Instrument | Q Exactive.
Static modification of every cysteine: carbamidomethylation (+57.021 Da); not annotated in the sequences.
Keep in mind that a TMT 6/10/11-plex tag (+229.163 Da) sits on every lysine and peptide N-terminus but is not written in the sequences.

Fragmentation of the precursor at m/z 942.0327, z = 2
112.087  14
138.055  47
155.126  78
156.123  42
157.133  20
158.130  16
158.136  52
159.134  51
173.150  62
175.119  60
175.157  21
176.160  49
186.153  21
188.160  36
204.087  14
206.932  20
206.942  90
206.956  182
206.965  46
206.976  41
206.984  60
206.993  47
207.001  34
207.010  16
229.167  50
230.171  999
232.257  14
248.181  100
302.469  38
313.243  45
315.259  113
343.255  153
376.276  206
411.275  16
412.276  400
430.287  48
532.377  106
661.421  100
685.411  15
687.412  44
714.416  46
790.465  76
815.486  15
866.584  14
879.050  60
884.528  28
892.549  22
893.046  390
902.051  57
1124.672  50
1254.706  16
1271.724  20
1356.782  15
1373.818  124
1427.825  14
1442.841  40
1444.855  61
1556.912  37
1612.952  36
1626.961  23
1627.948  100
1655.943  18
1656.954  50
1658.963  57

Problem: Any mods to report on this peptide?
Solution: Yes, the peptide has phosphorylation on S2.

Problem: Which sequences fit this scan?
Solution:
* IS(ph)PKEEERK | confident

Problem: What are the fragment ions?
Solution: 376.276: y1; 532.377: y2; 661.421: y3; 790.465: y4; 1373.818: y7; 687.412: y7++; 343.255: b1; 1356.782: y7-NH3; 1442.841: y8-H3PO4; 412.276: b2-H3PO4; 866.584: b4-H3PO4; 1124.672: b6-H3PO4; 315.259: a1; 893.046: precursor-H3PO4++; 112.087: R-NH3 immonium; 230.171: whole tag